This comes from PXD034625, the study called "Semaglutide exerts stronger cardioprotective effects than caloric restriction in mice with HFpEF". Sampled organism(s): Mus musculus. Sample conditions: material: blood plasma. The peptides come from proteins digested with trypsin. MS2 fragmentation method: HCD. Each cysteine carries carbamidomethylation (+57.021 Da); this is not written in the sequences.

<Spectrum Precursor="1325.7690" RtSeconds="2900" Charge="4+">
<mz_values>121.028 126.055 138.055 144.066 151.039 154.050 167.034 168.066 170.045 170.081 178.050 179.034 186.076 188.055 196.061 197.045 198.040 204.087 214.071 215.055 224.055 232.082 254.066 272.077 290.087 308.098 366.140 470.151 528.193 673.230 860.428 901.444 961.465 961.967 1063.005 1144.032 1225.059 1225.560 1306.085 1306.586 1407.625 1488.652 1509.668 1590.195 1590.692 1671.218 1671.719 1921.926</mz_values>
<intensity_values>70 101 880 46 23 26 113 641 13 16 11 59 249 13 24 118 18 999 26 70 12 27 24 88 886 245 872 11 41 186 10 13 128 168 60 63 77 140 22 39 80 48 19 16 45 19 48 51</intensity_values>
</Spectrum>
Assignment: unidentified